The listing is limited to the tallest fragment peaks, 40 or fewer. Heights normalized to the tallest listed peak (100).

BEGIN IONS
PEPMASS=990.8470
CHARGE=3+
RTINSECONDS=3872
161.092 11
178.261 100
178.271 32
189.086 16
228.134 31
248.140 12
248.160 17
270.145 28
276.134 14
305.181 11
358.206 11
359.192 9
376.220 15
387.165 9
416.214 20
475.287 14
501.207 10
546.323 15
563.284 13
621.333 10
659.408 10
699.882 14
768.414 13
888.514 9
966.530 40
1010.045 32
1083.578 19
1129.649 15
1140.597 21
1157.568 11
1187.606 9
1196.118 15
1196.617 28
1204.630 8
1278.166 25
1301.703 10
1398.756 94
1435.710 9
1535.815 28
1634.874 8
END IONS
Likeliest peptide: TSVQFQNFSPTVVHPGDLQTQLAVQTK, 0.99
PTMs: none
Elemental formula: C132H208N36O42
Calculated mass: 2969.5247 Da
Precursor mass error: -1.9 ppm
Matched intensity: 77%
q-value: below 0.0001
Order not fixed by the main ion series: T1-S2, V3-Q4, P10-V12, G16-D17, L18-Q19, T20-Q21, T26-K27
Assignments: {"161.092": "a2+", "189.086": "b2+", "228.134": "int. VQ", "248.140": "int. QF-CO", "248.160": "y2+", "270.145": "b3-H2O+", "276.134": "int. QF", "358.206": "y3-H2O+", "359.192": "y3-NH3+", "376.220": "y3+", "416.214": "b4+", "475.287": "y4+", "546.323": "y5+", "563.284": "b5+", "659.408": "y6+", "699.882": "y13++", "768.414": "y14++", "888.514": "y8+", "966.530": "y18++", "1010.045": "y19++", "1083.578": "y20++", "1129.649": "y10+", "1140.597": "y21++", "1196.118": "y22-NH3++", "1196.617": "y22-NH3++ M+1", "1204.630": "y22++", "1278.166": "y23++", "1301.703": "y12+", "1398.756": "y13+", "1435.710": "b13+", "1535.815": "y14+", "1634.874": "y15+"}

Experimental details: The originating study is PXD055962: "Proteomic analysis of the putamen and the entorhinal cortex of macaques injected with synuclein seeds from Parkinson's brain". Conditions of this sample: organism: Papio (baboon). Peptides were produced with trypsin as the protease. The fragmentation method was HCD, and the measurements were made on Orbitrap Fusion Lumos.